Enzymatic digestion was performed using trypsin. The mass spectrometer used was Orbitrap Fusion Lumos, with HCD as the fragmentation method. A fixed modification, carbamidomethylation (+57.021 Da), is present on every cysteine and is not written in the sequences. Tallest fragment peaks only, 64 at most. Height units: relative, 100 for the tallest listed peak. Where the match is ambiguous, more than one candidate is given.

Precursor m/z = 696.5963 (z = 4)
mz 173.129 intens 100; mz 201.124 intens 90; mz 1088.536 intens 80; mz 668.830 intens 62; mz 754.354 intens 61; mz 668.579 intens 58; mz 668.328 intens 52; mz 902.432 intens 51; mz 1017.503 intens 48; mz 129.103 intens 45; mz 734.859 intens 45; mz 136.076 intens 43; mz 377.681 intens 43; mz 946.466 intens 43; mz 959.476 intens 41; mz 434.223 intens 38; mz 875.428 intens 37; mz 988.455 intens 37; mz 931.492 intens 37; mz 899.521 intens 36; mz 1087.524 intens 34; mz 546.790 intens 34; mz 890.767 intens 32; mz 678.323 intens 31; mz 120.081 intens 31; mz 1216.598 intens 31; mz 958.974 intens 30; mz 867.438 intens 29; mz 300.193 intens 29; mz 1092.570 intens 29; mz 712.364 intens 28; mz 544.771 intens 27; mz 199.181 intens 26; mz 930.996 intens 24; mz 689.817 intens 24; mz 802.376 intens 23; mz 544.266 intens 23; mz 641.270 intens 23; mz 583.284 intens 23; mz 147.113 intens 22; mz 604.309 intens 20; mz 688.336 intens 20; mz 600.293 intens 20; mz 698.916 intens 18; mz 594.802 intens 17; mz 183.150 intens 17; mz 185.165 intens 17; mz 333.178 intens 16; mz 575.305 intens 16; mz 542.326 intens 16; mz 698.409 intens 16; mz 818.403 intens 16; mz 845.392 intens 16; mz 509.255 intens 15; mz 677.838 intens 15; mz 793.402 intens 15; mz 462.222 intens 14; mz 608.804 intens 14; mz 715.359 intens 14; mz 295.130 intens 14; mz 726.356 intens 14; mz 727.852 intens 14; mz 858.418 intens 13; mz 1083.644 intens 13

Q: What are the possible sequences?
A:
  LPENYHIIGSTENVQAAAYHIEGEK (99%)

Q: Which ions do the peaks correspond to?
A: 129.103 [y1-H2O] | 136.076 [immonium Y] | 147.113 [y1] | 183.150 [a2] | 333.178 [y3] | 377.681 [b6++] | 434.223 [b7++] | 462.222 [y4] | 509.255 [y9++] | 544.771 [y10++] | 575.305 [y5] | 600.293 [y11-NH3++] | 604.309 [b11-H2O++] | 608.804 [y11++] | 641.270 [internal PENYH] | 668.328 [y24++++] | 668.579 [y24++++ 13C] | 668.830 [b12-H2O++] | 677.838 [b12++] | 712.364 [y6] | 715.359 [y13++] | 726.356 [a6] | 734.859 [b13++] | 754.354 [b6] | 858.418 [y23+++] | 867.438 [b7] | 875.428 [y7] | 890.767 [y24+++] | 902.432 [y17++] | 946.466 [y8] | 958.974 [y18++] | 959.476 [y18++ 13C] | 1017.503 [y9] | 1088.536 [y10] | 1216.598 [y11]